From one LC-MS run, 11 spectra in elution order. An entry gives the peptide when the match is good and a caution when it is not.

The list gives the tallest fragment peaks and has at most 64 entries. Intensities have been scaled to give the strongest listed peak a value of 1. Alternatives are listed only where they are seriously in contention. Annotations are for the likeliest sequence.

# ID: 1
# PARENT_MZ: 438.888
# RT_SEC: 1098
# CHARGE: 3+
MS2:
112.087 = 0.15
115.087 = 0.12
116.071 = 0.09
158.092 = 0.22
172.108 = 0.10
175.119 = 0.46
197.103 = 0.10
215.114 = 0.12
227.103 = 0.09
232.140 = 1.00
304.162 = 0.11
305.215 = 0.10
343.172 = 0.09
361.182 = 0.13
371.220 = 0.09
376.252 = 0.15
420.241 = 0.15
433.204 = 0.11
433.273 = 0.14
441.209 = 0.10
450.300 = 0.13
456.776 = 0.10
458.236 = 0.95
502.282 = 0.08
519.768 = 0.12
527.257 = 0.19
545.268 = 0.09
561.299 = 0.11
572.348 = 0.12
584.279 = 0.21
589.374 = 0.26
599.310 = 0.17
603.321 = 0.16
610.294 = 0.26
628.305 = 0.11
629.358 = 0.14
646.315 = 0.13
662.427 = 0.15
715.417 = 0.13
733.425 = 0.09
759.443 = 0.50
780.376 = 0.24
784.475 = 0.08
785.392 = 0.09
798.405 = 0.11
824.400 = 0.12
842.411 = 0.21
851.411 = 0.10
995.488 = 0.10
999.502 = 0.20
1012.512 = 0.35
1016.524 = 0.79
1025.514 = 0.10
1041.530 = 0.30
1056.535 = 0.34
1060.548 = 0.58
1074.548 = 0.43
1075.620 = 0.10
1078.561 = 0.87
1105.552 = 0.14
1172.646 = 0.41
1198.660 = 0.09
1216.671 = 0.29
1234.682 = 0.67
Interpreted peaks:
- y(2), 232.140
- y(4), 458.236
- b(5)-H3PO4, 759.443
- y(1), 175.119
- b(3), 589.374
- y(1)-NH3, 158.092
- y(5)-H3PO4, 527.257
- b(1), 376.252
- immonium R-NH3, 112.087
- b(2), 433.273
- y(3), 361.182
- b(3)-NH3, 572.348
- y(2)-NH3, 215.114
- y(6)-H3PO4, 628.305
- y(4)-NH3, 441.209
- whole tag, 305.215
- y(3)-H2O, 343.172
Shortlist:
* (tmtpro)-AGRTS(ph)PEGR, 0.65
* (tmtpro)-AGRT(ph)SPEGR, 0.35
Positional isomers that this scan does not fully resolve.

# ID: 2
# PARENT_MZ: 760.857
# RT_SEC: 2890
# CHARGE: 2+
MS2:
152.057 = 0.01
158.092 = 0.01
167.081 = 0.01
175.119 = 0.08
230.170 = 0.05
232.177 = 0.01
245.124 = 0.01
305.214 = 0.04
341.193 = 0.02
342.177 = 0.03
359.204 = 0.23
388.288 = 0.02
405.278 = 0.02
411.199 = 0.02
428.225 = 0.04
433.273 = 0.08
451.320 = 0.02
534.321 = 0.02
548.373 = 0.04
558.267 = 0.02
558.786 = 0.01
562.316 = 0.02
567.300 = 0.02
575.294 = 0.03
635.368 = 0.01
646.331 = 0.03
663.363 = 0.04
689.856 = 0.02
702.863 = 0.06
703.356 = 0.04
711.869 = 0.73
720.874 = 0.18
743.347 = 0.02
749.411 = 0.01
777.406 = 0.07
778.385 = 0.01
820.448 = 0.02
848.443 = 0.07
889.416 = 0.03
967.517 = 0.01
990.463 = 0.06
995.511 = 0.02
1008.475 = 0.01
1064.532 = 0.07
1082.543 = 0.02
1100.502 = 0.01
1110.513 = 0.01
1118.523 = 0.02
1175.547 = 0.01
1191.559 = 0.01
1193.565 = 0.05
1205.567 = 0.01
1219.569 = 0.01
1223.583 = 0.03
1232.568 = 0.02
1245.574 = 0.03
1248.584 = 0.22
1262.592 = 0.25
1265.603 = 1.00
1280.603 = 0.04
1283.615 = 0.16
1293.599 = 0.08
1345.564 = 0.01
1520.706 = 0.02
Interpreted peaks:
- p-H3PO4²⁺, 711.869
- y(3), 359.204
- y(1), 175.119
- b(1), 433.273
- b(5), 848.443
- b(7)-H3PO4, 1064.532
- b(4), 777.406
- y(9)-H3PO4, 990.463
- b(3), 663.363
- y(4)-H3PO4, 428.225
- whole tag, 305.214
- y(5)-H3PO4, 575.294
- y(3)-NH3, 342.177
- b(3)-NH3, 646.331
- y(8)-H3PO4, 889.416
- b(6), 995.511
- y(3)-H2O, 341.193
- b(2), 534.321
- a(1), 405.278
- p, 1520.706
- a(5), 820.448
- a(4), 749.411
- y(1)-NH3, 158.092
- y(2)-NH3, 245.124
- a(3), 635.368
- a(6), 967.517
Shortlist:
* (tmtpro)-QTENAFS(ph)PSR, 0.99
Explained intensity: 41% | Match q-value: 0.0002

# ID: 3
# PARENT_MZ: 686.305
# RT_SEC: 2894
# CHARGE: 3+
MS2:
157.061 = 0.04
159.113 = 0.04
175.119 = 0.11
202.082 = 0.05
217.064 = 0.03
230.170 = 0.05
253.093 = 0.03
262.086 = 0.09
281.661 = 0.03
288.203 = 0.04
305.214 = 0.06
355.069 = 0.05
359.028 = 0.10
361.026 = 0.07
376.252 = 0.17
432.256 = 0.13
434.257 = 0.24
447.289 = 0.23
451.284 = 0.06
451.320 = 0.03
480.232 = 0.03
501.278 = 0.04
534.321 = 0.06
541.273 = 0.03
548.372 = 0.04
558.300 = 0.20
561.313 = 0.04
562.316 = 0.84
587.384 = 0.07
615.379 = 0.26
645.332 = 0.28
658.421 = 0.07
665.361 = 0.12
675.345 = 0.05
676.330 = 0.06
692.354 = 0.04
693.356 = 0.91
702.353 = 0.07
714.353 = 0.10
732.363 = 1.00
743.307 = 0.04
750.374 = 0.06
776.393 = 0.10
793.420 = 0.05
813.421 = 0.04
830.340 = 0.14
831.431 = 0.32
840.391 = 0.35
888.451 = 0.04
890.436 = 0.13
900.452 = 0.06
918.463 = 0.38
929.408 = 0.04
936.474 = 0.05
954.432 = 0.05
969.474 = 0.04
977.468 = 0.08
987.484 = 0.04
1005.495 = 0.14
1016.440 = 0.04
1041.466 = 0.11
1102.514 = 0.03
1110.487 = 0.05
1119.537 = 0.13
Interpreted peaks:
- y(8)-H3PO4, 732.363
- b(3), 693.356
- b(2), 562.316
- y(10)-H3PO4, 918.463
- b(4), 840.391
- y(9)-H3PO4, 831.431
- y(7)-H3PO4, 645.332
- b(1), 434.257
- y(6)-H3PO4, 558.300
- y(11)-H3PO4, 1005.495
- y(8), 830.340
- y(4), 432.256
- y(12)-H3PO4, 1119.537
- b(5)-CH4SO, 890.436
- a(3), 665.361
- y(1), 175.119
- b(6), 1041.466
- b(4)-CH4SO, 776.393
- int. M(ox)N, 262.086
- b(6)-CH4SO, 977.468
- whole tag, 305.214
- a(2), 534.321
- b(3)-NH3, 676.330
- b(5), 954.432
- b(7)-H2O, 1110.487
- int. NS, 202.082
- b(3)-H2O, 675.345
- y(10), 1016.440
- y(7), 743.307
- y(9), 929.408
- y(5)-H3PO4, 501.278
- y(2), 288.203
Shortlist:
* (tmtpro)-EQMM(ox)NSSVSSGS(ph)GSLR, 0.95
Explained intensity: 75%

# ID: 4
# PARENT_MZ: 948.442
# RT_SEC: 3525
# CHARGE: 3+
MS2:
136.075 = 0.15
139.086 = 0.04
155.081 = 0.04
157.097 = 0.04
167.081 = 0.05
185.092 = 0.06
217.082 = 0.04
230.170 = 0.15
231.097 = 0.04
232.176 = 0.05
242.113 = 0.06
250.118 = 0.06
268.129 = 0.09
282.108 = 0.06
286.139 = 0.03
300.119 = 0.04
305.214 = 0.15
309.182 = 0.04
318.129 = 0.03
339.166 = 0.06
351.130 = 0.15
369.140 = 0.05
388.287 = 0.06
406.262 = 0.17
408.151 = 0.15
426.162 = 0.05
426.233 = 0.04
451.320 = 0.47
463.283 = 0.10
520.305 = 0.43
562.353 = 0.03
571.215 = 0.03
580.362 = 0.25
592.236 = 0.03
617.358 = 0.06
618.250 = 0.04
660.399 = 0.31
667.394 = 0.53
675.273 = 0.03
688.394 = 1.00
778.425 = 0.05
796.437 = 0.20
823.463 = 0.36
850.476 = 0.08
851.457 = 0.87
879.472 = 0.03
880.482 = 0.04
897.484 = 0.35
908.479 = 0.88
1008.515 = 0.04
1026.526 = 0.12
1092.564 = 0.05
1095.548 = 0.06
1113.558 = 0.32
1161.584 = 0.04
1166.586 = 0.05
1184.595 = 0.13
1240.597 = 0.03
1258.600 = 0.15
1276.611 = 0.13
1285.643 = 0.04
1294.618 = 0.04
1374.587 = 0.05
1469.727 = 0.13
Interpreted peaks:
- b(5), 688.394
- b(7), 908.479
- b(6), 851.457
- y(3), 667.394
- y(1), 451.320
- b(3), 520.305
- a(6), 823.463
- y(5), 897.484
- y(7), 1113.558
- a(5), 660.399
- y(2), 580.362
- y(4), 796.437
- b(1), 406.262
- immonium Y, 136.075
- whole tag, 305.214
- y(11), 1469.727
- y(8), 1184.595
- b(11)-H3PO4, 1276.611
- y(6), 1026.526
- b(2), 463.283
- int. PST-H2O, 268.129
- y(7)-H2O, 1095.548
- int. GPS, 242.113
- int. PS, 185.092
- int. DPS-H2O, 282.108
- b(4), 617.358
- b(9), 1092.564
- y(4)-H2O, 778.425
- y(8)-H2O, 1166.586
- b(11), 1374.587
- int. PS-H2O, 167.081
- y(9), 1285.643
- int. GP, 155.081
- int. SE, 217.082
- y(6)-H2O, 1008.515
- int. ET, 231.097
- b(10)-H3PO4, 1161.584
- a(7), 880.482
- int. DPS, 300.119
- int. PS-CO, 157.097
- y(2)-H2O, 562.353
- int. SET, 318.129
- y(5)-H2O, 879.472
- int. PST, 286.139
Shortlist:
* (tmtpro)-TGGPAYGPSS(ph)DPSTASETESEK(tmtpro), 0.85
* (tmtpro)-TGGPAYGPS(ph)SDPSTASETESEK(tmtpro), 0.10
Positional isomers that this scan does not fully resolve.
Explained intensity: 86% | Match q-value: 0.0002

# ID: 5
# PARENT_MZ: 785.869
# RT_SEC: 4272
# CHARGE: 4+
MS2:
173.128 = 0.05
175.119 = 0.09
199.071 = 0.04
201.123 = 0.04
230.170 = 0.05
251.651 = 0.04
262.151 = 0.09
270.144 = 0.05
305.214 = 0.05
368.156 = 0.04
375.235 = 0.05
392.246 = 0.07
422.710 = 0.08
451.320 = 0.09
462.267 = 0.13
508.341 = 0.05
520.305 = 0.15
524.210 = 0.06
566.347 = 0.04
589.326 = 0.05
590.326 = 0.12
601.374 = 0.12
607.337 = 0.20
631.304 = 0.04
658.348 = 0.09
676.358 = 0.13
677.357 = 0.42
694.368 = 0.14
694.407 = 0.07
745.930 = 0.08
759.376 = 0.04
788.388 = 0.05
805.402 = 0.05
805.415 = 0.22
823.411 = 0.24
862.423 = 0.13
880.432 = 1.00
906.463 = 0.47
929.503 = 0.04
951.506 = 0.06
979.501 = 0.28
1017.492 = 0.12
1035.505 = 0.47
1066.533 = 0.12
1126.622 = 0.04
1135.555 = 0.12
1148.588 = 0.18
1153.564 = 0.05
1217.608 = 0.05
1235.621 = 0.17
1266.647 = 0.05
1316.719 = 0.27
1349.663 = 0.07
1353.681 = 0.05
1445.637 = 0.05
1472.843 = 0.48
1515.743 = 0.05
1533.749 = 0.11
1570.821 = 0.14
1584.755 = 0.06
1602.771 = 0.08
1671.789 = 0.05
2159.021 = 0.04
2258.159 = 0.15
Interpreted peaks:
- b(6), 880.432
- y(9), 1035.505
- y(8), 906.463
- y(6), 677.357
- b(7), 979.501
- b(5), 823.411
- y(7), 805.415
- b(3), 607.337
- y(10), 1148.588
- y(11), 1235.621
- b(2), 520.305
- b(4), 694.368
- b(4)-H2O, 676.358
- b(6)-H2O, 862.423
- y(4), 462.267
- y(9)-H2O, 1017.492
- y(5), 590.326
- b(9)-H2O, 1135.555
- b(8), 1066.533
- y(14), 1533.749
- y(2), 262.151
- y(1), 175.119
- y(15)-H3PO4, 1602.771
- y(12), 1349.663
- b(1), 392.246
- a(7), 951.506
- b(9), 1153.564
- b(5)-H2O, 805.402
- y(3), 375.235
- int. SL-CO, 173.128
- y(11)-H2O, 1217.608
- b(11), 1353.681
- y(7)-NH3, 788.388
- b(10), 1266.647
- b(3)-H2O, 589.326
- whole tag, 305.214
- y(14)-H2O, 1515.743
- int. SL, 201.123
Shortlist:
* (tmtpro)-SQSSEGVSSLSSS(ph)PSNSLETQSQSLSR, 0.90
* (tmtpro)-SQSSEGVSSLSS(ph)SPSNSLETQSQSLSR, 0.05
Positional isomers that this scan does not fully resolve.
Explained intensity: 72%

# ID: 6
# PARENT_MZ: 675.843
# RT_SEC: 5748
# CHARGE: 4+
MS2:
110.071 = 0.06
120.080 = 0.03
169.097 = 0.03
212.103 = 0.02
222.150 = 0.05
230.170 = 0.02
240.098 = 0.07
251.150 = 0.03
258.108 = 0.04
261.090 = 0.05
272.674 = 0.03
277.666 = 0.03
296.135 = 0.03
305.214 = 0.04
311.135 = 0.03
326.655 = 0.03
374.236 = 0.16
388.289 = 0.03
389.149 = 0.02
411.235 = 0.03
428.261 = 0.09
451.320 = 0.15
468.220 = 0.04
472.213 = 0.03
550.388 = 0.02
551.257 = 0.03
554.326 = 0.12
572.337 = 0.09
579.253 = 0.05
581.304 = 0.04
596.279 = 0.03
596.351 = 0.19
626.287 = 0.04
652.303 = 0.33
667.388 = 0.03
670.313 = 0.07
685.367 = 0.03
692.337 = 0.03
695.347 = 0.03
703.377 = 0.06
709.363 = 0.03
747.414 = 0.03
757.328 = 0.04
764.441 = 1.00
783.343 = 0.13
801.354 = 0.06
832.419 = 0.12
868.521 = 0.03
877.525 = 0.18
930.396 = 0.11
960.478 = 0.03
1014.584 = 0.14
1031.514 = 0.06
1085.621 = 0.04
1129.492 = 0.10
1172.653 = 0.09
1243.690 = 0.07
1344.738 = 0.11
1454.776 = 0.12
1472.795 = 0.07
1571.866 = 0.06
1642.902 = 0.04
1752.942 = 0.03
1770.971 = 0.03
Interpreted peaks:
- y(8), 764.441
- b(3)-H2O, 652.303
- y(6), 596.351
- y(9), 877.525
- y(10), 1014.584
- b(4)-H2O, 783.343
- b(5)-H3PO4, 832.419
- y(15)-H2O, 1454.776
- y(14), 1344.738
- b(5), 930.396
- b(7), 1129.492
- y(12), 1172.653
- b(3)-H3PO4, 572.337
- y(4), 428.261
- b(3), 670.313
- y(15), 1472.795
- y(13), 1243.690
- int. EQ-H2O, 240.098
- b(4), 801.354
- b(7)-H3PO4, 1031.514
- b(4)-H3PO4, 703.377
- immonium H, 110.071
- y(16), 1571.866
- int. ME, 261.090
- int. EQ, 258.108
- y(11), 1085.621
- whole tag, 305.214
- y(17), 1642.902
- y(7), 667.388
- b(6)-H3PO4, 960.478
- y(8)-NH3, 747.414
- int. SAH, 296.135
- b(1), 472.213
- b(2)-H2O, 551.257
- y(18)-H2O, 1752.942
- int. HL, 251.150
- y(4)-NH3, 411.235
- y(18), 1770.971
- int. PA, 169.097
- int. MEQ, 389.149
Shortlist:
* (tmtpro)-S(ph)PTMEQAVQTASAHLPAPAPVGR, 0.99
Explained intensity: 78% | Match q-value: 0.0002

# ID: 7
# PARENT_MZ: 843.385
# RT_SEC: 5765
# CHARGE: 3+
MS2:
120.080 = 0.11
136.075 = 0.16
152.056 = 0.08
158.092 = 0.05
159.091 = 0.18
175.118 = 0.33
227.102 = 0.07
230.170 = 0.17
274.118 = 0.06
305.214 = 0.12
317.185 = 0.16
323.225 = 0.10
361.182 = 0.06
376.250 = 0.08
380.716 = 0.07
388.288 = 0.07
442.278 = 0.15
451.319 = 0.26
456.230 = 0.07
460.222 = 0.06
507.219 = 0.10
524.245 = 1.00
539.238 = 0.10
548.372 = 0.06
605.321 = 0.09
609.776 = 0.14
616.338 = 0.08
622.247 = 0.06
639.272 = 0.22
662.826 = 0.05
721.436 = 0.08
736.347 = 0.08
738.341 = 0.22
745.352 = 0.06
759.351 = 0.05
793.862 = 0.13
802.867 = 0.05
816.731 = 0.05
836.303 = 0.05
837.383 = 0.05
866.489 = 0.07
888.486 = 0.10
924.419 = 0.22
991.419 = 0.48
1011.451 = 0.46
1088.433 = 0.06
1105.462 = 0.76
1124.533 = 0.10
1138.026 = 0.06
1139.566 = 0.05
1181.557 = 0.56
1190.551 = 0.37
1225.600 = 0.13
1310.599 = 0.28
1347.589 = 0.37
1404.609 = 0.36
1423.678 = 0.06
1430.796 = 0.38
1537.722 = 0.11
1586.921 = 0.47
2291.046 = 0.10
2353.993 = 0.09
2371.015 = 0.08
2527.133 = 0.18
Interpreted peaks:
- y(4), 524.245
- b(6), 1105.462
- y(10), 1181.557
- b(5), 991.419
- y(8), 1011.451
- b(8), 1347.589
- b(9), 1404.609
- y(1), 175.118
- y(11), 1310.599
- y(5), 639.272
- y(6), 738.341
- y(7), 924.419
- immonium W, 159.091
- b(3)²⁺, 317.185
- immonium Y, 136.075
- b(7)²⁺, 609.776
- b(11)-H2O²⁺, 793.862
- whole tag, 305.214
- y(13), 1537.722
- y(9), 1124.533
- y(4)-NH3, 507.219
- b(3)-NH3, 616.338
- y(12), 1423.678
- y(3), 361.182
- b(6)-NH3, 1088.433
- y(5)-NH3, 622.247
- int. SW, 274.118
- b(10)²⁺, 759.351
- y(1)-NH3, 158.092
- p-H2O³⁺, 837.383
- b(11)²⁺, 802.867
Shortlist:
* (tmtpro)-RGDY(ph)DNLEGLSWVDYGER, 0.99
Explained intensity: 64% | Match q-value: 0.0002

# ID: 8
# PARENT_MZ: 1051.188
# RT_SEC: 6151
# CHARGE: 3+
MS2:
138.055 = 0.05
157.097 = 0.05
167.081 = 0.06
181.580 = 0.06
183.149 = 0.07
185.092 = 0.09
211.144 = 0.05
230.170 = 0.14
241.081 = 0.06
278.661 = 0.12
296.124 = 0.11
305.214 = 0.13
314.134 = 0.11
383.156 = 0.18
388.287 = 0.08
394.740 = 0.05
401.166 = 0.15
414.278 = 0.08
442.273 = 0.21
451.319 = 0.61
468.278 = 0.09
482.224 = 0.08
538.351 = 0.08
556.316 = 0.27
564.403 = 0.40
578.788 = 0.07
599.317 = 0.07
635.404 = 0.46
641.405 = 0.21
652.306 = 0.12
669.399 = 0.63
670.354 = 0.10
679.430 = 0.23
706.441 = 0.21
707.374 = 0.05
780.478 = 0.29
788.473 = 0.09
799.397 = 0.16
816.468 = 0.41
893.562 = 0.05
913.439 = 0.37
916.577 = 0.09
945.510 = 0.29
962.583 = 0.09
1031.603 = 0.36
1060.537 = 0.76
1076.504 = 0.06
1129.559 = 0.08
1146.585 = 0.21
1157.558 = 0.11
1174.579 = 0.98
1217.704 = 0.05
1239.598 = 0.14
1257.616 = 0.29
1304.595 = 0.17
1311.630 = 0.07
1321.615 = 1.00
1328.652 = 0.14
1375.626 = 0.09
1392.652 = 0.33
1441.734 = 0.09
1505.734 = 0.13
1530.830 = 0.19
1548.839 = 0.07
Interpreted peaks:
- b(8), 1321.615
- b(7), 1174.579
- b(6), 1060.537
- b(3), 669.399
- y(1), 451.319
- b(4), 816.468
- y(2), 564.403
- b(9), 1392.652
- b(5), 945.510
- y(4), 780.478
- b(8)-CH4SO, 1257.616
- b(2), 556.316
- y(3), 679.430
- a(3), 641.405
- b(1), 442.273
- a(7), 1146.585
- b(8)-NH3, 1304.595
- int. PSES, 401.166
- b(9)-CH4SO, 1328.652
- b(10), 1505.734
- whole tag, 305.214
- b(2)²⁺, 278.661
- b(8)-H2O²⁺, 652.306
- int. PSE-H2O, 296.124
- int. PSE, 314.134
- b(7)-NH3, 1157.558
- int. PS, 185.092
- y(6)-H3PO4, 962.583
- a(4), 788.473
- b(10)-CH4SO, 1441.734
- b(9)-NH3, 1375.626
- a(1), 414.278
- int. LP-CO, 183.149
- y(12)-H3PO4, 1548.839
- b(7)-H2O²⁺, 578.788
- int. PS-H2O, 167.081
- int. LP, 211.144
- y(5), 893.562
- int. PS-CO, 157.097
Shortlist:
* (tmtpro)-HNLFEDNM(ox)ALPSESVSS(ph)LTDLK(tmtpro), 0.70
* (tmtpro)-HNLFEDNM(ox)ALPSESVS(ph)SLTDLK(tmtpro), 0.15
* (tmtpro)-HNLFEDNM(ox)ALPSES(ph)VSSLTDLK(tmtpro), 0.10
* (tmtpro)-HNLFEDNM(ox)ALPS(ph)ESVSSLTDLK(tmtpro), 0.05
Positional isomers that this scan does not fully resolve.

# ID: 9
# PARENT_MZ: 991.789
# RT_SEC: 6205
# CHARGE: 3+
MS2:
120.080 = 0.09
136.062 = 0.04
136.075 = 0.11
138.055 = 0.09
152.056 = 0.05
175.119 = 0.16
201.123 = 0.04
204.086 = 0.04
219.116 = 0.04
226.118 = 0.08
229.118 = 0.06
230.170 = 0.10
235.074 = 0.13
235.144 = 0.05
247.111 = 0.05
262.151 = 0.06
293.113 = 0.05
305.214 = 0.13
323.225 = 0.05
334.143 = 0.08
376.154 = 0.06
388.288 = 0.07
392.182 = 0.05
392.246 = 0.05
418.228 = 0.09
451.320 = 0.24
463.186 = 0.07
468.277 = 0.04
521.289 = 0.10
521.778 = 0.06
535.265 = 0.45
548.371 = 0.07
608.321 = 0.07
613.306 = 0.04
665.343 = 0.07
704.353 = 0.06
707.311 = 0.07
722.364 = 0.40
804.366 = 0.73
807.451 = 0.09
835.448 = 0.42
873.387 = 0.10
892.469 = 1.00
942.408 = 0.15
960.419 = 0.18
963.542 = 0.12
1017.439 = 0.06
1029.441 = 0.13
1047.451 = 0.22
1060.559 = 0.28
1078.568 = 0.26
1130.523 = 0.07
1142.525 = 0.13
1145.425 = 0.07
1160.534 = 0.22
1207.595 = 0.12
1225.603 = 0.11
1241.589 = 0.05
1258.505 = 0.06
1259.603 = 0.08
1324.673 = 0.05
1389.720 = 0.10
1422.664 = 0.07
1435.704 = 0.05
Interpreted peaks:
- b(7), 892.469
- y(7), 804.366
- y(4), 535.265
- b(6), 835.448
- b(5), 722.364
- b(9)-H2O, 1060.559
- b(9), 1078.568
- y(11)-H3PO4, 1160.534
- y(10)-H3PO4, 1047.451
- y(9)-H3PO4, 960.419
- y(1), 175.119
- int. SM(ox), 235.074
- whole tag, 305.214
- b(10)-H2O, 1207.595
- b(10), 1225.603
- immonium Y, 136.075
- b(12)-CH4SO, 1389.720
- b(2), 521.289
- y(8)-H3PO4, 873.387
- a(6), 807.451
- int. VSM(ox), 334.143
- y(12)-H3PO4, 1259.603
- b(4), 665.343
- b(3), 608.321
- y(13)-H3PO4, 1422.664
- int. SM(ox)VE, 463.186
- y(6), 707.311
- y(10), 1145.425
- int. M(ox)VE, 376.154
- b(5)-H2O, 704.353
- int. VE, 229.118
- y(11), 1258.505
- int. VEY, 392.182
- b(1), 392.246
- b(11), 1324.673
- int. M(ox)V, 247.111
- b(12)-H2O, 1435.704
- int. EY, 293.113
- int. LS, 201.123
- int. M(ox)V-CO, 219.116
Shortlist:
* (tmtpro)-SESGGLGVSM(ox)VEYVLSSS(ph)PGDSC(cam)LR, 0.98
Explained intensity: 77%

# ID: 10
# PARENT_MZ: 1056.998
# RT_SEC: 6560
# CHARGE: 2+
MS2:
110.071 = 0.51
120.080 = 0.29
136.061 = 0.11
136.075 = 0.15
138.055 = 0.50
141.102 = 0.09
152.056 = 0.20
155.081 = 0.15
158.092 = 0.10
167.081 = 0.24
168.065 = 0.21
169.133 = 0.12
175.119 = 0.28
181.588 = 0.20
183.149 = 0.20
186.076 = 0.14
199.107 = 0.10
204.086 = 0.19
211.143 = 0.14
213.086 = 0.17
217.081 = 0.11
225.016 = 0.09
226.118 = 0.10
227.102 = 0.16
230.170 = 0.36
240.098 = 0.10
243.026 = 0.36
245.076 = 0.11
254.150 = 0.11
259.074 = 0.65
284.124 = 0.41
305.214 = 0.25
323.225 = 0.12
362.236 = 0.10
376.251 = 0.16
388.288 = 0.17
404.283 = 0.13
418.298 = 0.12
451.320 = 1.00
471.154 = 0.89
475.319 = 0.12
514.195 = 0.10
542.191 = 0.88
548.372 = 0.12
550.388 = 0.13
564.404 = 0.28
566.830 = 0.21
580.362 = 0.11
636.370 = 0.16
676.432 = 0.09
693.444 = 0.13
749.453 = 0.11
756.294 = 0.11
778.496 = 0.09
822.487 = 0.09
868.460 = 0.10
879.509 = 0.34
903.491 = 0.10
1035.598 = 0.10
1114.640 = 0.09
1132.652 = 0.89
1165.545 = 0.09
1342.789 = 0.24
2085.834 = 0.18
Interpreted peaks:
- y(1), 451.320
- b(4)-H3PO4, 471.154
- y(8), 1132.652
- b(5)-H3PO4, 542.191
- b(2)-H3PO4, 259.074
- int. PDA, 284.124
- y(5), 879.509
- y(2), 564.404
- whole tag, 305.214
- y(10), 1342.789
- y(8)²⁺, 566.830
- int. PL-CO, 183.149
- int. PD, 213.086
- int. PG, 155.081
- int. PL, 211.143
- y(3), 693.444
- int. PGV, 254.150
- y(7), 1035.598
- y(8)-H2O, 1114.640
- y(4), 822.487
Shortlist:
* (ac)-S(ph)M(ox)PDAMPLPGVGEELK(tmtpro), 0.99
Explained intensity: 50% | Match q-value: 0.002

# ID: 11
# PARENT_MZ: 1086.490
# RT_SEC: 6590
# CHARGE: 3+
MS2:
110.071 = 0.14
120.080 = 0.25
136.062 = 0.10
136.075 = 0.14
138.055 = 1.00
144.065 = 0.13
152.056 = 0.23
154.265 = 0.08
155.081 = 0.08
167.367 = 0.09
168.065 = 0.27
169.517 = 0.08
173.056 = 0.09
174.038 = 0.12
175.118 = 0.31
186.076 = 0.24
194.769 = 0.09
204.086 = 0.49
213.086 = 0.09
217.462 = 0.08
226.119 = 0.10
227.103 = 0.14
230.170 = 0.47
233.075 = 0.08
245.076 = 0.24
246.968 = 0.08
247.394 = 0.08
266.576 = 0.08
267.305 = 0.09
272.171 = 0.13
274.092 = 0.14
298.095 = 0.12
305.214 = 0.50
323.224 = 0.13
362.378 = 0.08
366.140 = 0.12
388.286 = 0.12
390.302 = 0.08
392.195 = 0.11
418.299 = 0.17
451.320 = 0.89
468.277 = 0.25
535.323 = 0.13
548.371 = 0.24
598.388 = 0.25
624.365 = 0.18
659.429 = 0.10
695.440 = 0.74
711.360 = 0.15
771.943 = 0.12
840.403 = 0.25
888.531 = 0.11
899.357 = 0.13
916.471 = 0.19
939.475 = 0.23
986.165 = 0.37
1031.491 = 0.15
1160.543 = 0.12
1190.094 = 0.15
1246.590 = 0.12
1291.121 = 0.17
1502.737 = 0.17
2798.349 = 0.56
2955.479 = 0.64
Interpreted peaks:
- y(1), 451.320
- y(3), 695.440
- whole tag, 305.214
- y(2), 598.388
- b(1), 468.277
- immonium F, 120.080
- b(5), 916.471
- b(3), 624.365
- b(6), 1031.491
- immonium Y, 136.075
- b(7), 1160.543
Shortlist:
* (tmtpro)-YGVYEDENY(ph)EVESDDEEIPFK(tmtpro), 0.50
* (tmtpro)-YGVYEDENYEVES(ph)DDEEIPFK(tmtpro), 0.40
Positional isomers that this scan does not fully resolve.

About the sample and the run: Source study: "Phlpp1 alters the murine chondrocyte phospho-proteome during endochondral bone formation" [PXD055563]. The sample was obtained from Mus musculus. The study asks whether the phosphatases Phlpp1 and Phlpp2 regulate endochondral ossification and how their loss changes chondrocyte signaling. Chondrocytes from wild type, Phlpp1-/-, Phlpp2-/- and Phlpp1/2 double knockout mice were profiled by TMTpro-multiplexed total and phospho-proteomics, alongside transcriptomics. The sample: material: chondrocytes; extract: phosphopeptide enriched (Fe-NTA); fraction: 10. Protease for the digest: trypsin. Data were collected on Orbitrap Fusion Lumos.